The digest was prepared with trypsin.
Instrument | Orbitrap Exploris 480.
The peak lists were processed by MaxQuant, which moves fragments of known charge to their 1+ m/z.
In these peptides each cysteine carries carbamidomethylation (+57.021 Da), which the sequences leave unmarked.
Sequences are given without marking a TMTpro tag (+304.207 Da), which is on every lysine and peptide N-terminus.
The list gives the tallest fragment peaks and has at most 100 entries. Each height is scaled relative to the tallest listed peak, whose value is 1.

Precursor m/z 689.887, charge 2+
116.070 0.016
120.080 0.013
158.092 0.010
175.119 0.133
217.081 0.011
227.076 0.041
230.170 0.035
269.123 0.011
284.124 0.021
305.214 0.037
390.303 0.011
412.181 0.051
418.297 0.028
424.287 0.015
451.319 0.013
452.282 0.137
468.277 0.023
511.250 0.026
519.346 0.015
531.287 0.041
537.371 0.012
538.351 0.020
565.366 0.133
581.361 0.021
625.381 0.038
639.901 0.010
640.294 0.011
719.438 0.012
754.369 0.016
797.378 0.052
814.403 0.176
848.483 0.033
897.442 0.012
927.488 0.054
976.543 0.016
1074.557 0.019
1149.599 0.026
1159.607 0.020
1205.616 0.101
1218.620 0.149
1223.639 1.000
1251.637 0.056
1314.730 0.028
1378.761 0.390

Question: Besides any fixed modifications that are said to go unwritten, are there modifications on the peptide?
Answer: None.

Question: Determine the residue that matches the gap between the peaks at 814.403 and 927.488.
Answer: The distance between the peaks is 113.085, which fits the residue mass of leucine or isoleucine (L/I), 113.084.

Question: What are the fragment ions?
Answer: 175.119 -> y1, 531.287 -> y4, 814.403 -> y7, 927.488 -> y8, 452.282 -> b1, 565.366 -> b2, 719.438 -> b4, 848.483 -> b5, 976.543 -> b6, 158.092 -> y1-NH3, 797.378 -> y7-NH3, 424.287 -> a1, 537.371 -> a2, 1378.761 -> precursor, 284.124 -> int PGE, 412.181 -> int PGEQ, 511.250 -> int PGEQV, 640.294 -> int PGEQVE, 120.080 -> F immonium, 305.214 -> tag ion

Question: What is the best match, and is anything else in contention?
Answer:
1. FIPGEQVER, 99%